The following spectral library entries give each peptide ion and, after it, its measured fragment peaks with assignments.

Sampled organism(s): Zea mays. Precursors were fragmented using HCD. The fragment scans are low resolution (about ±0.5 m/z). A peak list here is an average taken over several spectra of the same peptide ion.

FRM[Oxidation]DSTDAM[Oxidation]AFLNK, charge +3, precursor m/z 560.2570
- 120.24 | 30 imm(F)
- 129.11 | 74 y1-H2O
- 130.11 | 41
- 136.06 | 25
- 138.09 | 29
- 143.21 | 24
- 147.13 | 38 y1
- 171.23 | 24
- 173.12 | 21
- 175.03 | 27
- 191.17 | 40
- 209.16 | 20
- 219.16 | 33
- 226.16 | 39 b3++
- 244.20 | 28 y2-NH3
- 261.15 | 85 y2
- 332.21 | 26
- 338.28 | 36
- 354.85 | 27
- 366.15 | 20
- 373.49 | 29
- 374.20 | 52 y3
- 375.27 | 21
- 430.22 | 29
- 435.33 | 28 b7++
- 451.32 | 21 b3
- 452.76 | 20
- 461.88 | 26 b8-H2O++
- 470.81 | 28 b8++
- 482.91 | 30
- 502.34 | 42
- 503.42 | 28
- 517.42 | 35
- 518.36 | 31
- 521.38 | 50 y4
- 522.35 | 23 y4 isotope
- 524.52 | 20
- 527.37 | 22
- 533.48 | 24
- 539.47 | 22
- 542.57 | 22
- 544.51 | 22 b9++
- 566.32 | 48 b4
- 590.48 | 20
- 592.41 | 100 y5
- 593.36 | 30 y5 isotope
- 616.53 | 24
- 653.29 | 34 b5 or b11++
- 675.54 | 32
- 694.52 | 22
- 704.53 | 20
- 706.49 | 23
- 707.48 | 22
- 739.45 | 34 y6
- 805.37 | 57
- 806.42 | 21
- 810.46 | 26 y7
- 835.48 | 27
- 836.46 | 26
- 869.40 | 72 b7
- 870.42 | 31 b7 isotope
- 876.51 | 23
- 919.56 | 20
- 940.38 | 56 b8
P(correct): 99%

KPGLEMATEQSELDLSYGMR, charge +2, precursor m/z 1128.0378
- 129.17 | 19
- 136.08 | 9 imm(Y)
- 147.04 | 8
- 155.01 | 16
- 171.08 | 7
- 175.10 | 23 y1
- 204.19 | 7
- 226.09 | 22 b2
- 240.15 | 7
- 265.14 | 8 b3-H2O
- 268.06 | 16
- 283.19 | 7 b3
- 286.11 | 7
- 300.12 | 8
- 310.15 | 8
- 346.13 | 7 y3-NH3
- 351.09 | 11
- 363.13 | 12 y3
- 369.12 | 10
- 372.22 | 7
- 396.23 | 12 b4
- 397.16 | 24
- 475.14 | 7
- 497.20 | 7 a5
- 509.23 | 7 y4-NH3
- 525.17 | 16 b5
- 526.07 | 11
- 528.24 | 11
- 590.25 | 7
- 599.31 | 9
- 613.21 | 20 y5
- 656.30 | 11 b6
- 682.24 | 8
- 726.33 | 46 y6
- 727.30 | 21 b7
- 787.51 | 8
- 841.38 | 15 y7
- 903.42 | 7
- 929.66 | 8
- 954.47 | 11 y8
- 955.52 | 8 y8 isotope
- 957.48 | 11 b9
- 1001.50 | 9
- 1026.76 | 8
- 1064.09 | 40 y19++
- 1083.43 | 11 y9
- 1085.45 | 9 b10
- 1095.78 | 8
- 1110.63 | 14
- 1119.21 | 100 prec-H2O++
- 1120.04 | 13
- 1170.45 | 25 y10
- 1171.48 | 8 y10 isotope
- 1281.57 | 7 y11-NH3
- 1298.54 | 21 y11
- 1427.58 | 20 y12
- 1428.68 | 8 y12 isotope
- 1528.72 | 20 y13
- 1529.70 | 23 b14
- 1530.68 | 7 b14 isotope
- 1599.75 | 17 y14
- 1600.89 | 9 y14 isotope
- 1730.82 | 10 y15
- 1731.84 | 9 y15 isotope
P(correct): 99%

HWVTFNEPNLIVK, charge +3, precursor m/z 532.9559
- 129.60 | 22
- 130.35 | 8
- 136.10 | 13
- 137.42 | 18
- 138.33 | 6
- 147.09 | 29 y1
- 159.13 | 7 imm(W)
- 185.12 | 8
- 196.18 | 8
- 197.17 | 7
- 212.13 | 30 b3++
- 213.22 | 7
- 214.24 | 10
- 226.14 | 14
- 228.22 | 9 y2-H2O
- 244.16 | 9
- 246.25 | 20 y2
- 262.22 | 13
- 276.22 | 19
- 296.23 | 27 a2
- 297.18 | 8
- 323.20 | 11
- 324.24 | 62 b2
- 325.19 | 70
- 326.20 | 11
- 341.26 | 9
- 342.41 | 23 y6++ or y3-NH3
- 359.35 | 15 y3
- 369.23 | 8
- 393.33 | 6 b6++
- 405.30 | 21 b3-H2O
- 407.34 | 6
- 408.28 | 7
- 410.31 | 14
- 423.33 | 25 b3
- 424.30 | 7 b3 isotope
- 436.33 | 7
- 438.31 | 32
- 439.32 | 7
- 445.91 | 6
- 472.41 | 12 y4
- 506.33 | 49 b8++ or b4-H2O
- 507.27 | 16
- 524.51 | 40 b4
- 525.34 | 12 b4 isotope
- 537.42 | 11 y9++
- 563.44 | 7 b9++
- 586.49 | 16 y5
- 643.42 | 9 a5
- 653.42 | 18 b5-H2O
- 654.41 | 7 b5-H2O isotope
- 671.44 | 20 b5
- 672.42 | 8 b5 isotope
- 678.48 | 26
- 683.55 | 100 y6
- 684.52 | 37 y6 isotope
- 785.44 | 27 b6
- 786.44 | 11 b6 isotope
- 794.58 | 9 y7-H2O
- 812.57 | 8 y7
- 825.54 | 20
- 897.50 | 8 b7-NH3
- 914.51 | 7 b7
- 926.65 | 7 y8
P(correct): 99%

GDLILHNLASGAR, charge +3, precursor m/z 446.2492
- 129.24 | 31
- 136.10 | 10
- 138.13 | 5
- 145.15 | 6 a2
- 147.17 | 6
- 158.11 | 6
- 166.13 | 8
- 173.22 | 57 b2
- 175.15 | 14 y1
- 178.20 | 6
- 183.20 | 5
- 195.21 | 6
- 199.25 | 15
- 201.15 | 13
- 212.21 | 7
- 213.25 | 7
- 223.23 | 8
- 227.21 | 5
- 229.17 | 5 y2-NH3
- 234.18 | 9
- 235.17 | 5
- 240.20 | 9
- 251.20 | 23
- 252.16 | 14
- 286.22 | 11 b3
- 292.24 | 10
- 303.25 | 9 y3
- 353.31 | 7
- 364.37 | 6
- 365.30 | 12
- 368.37 | 30
- 373.26 | 9 y4-NH3 or b7-H2O++
- 390.30 | 41 y4
- 391.27 | 8 y4 isotope
- 404.64 | 7
- 409.76 | 8
- 410.38 | 99
- 411.28 | 9
- 413.27 | 25 y8++
- 413.92 | 11
- 418.60 | 7
- 428.38 | 100
- 429.25 | 5
- 452.40 | 5
- 461.33 | 33 y5
- 462.31 | 7 y5 isotope
- 469.99 | 10 y9++
- 478.35 | 6
- 489.36 | 6
- 495.94 | 14
- 526.40 | 5 y10++
- 553.36 | 5
- 574.40 | 20 y6
- 575.42 | 7 y6 isotope
- 670.44 | 5 y7-H2O
- 671.42 | 10 y7-NH3
- 679.48 | 7
- 688.46 | 58 y7
- 689.46 | 20 y7 isotope
- 699.48 | 36
- 700.50 | 9
- 825.52 | 15 y8
- 826.49 | 6 y8 isotope
- 938.59 | 6 y9
P(correct): 99%